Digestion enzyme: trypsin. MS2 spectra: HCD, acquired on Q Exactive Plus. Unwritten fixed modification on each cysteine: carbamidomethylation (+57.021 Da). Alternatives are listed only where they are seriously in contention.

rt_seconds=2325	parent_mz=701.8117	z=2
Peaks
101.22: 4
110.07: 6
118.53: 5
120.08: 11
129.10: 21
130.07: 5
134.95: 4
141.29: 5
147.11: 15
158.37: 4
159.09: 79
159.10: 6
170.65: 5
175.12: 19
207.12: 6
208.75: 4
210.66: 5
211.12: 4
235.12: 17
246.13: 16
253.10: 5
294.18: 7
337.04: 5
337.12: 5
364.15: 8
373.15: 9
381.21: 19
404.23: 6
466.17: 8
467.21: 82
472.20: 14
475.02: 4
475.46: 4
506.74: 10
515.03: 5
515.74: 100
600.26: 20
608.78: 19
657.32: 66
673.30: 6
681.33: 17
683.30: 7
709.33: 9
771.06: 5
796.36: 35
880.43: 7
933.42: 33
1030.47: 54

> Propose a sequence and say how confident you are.
1. ADWPHDNYTQR, probability 99%

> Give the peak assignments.
imm. H at 110.07, imm. W at 159.09, y_1 at 175.12, int(PH-28) at 207.12, int(PH) at 235.12, int(HD) at 253.10, b_3 at 373.15, y_3 at 404.23, y_7^2 at 467.21, y_8-18^2 at 506.74, y_8^2 at 515.74, y_9-17^2 at 600.26, y_9^2 at 608.78, y_5 at 681.33, y_6 at 796.36, y_7 at 933.42, y_8 at 1030.47

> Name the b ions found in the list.
b3.

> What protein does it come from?
Glutamate decarboxylase (Mp_5g24130, A0AAF6BLQ4), residues 179 to 189.

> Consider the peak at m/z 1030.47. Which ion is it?
m/z 1030.47 is labelled y_8, which refers to the last 8 residues (PHDNYTQR), charge 1+.